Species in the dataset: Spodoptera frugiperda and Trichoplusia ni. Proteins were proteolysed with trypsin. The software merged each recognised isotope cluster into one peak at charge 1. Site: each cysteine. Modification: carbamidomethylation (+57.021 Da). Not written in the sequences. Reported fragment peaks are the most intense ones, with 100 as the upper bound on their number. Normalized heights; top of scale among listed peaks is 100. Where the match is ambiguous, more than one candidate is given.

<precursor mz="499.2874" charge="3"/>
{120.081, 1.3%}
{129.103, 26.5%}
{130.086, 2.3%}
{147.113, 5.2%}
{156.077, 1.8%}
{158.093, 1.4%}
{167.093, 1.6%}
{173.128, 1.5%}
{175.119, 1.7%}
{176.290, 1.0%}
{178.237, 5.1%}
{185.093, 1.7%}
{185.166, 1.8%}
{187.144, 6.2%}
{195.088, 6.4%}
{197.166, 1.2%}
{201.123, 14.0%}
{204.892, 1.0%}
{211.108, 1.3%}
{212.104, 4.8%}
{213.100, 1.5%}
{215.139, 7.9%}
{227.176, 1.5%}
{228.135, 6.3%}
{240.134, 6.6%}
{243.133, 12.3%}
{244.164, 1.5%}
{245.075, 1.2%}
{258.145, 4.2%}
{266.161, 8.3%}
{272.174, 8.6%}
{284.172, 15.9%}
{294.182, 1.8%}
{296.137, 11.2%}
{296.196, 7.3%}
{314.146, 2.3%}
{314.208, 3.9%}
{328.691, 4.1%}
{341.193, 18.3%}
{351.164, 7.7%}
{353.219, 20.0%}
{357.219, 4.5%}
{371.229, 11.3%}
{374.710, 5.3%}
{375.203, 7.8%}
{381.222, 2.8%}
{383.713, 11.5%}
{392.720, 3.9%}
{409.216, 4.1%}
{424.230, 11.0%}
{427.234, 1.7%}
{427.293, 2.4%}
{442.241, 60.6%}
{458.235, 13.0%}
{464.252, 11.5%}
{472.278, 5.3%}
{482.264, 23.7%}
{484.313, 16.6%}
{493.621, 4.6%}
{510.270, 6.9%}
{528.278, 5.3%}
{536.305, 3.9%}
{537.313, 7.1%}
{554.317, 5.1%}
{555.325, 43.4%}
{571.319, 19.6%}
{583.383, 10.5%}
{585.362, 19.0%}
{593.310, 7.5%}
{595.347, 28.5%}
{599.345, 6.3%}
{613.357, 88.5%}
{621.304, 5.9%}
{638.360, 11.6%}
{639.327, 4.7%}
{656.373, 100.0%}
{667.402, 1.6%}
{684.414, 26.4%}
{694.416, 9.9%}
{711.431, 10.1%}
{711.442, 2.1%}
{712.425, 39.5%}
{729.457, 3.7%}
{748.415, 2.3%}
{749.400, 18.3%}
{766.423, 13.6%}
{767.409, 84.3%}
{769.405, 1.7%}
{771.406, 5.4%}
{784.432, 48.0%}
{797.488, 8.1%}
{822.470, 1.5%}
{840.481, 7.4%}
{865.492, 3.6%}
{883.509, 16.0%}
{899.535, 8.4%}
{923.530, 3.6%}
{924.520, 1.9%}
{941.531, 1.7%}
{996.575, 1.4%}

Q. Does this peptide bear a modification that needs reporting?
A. Yes (acetylation on the N-terminus).

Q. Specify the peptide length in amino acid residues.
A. The peptide is 13 residues long.

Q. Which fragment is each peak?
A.
147.113 y1
284.172 y2
341.193 y3
442.241 y4
555.325 y5
656.373 y6
328.691 y6(2+)
784.432 y7
392.720 y7(2+)
258.145 b2
371.229 b3
613.357 b5
712.425 b6
840.481 b7
941.531 b8
129.103 y1-18
130.086 y1-17
266.161 y2-18
424.230 y4-18
537.313 y5-18
638.360 y6-18
766.423 y7-18
767.409 y7-17
383.713 y7-18(2+)
865.492 y8-18
554.317 y10-18(2+)
240.134 b2-18
353.219 b3-18
482.264 b4-18
595.347 b5-18
694.416 b6-18
822.470 b7-18
585.362 a5
167.093 int. GH-28
187.144 int. TL-28
195.088 int. GH
215.139 int. TL
228.135 int. VQ
243.133 int. LE
296.137 int. TGH
484.313 int. KLEL

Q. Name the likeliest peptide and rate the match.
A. [Acetyl]-SKLELVQTLTGHK (99%)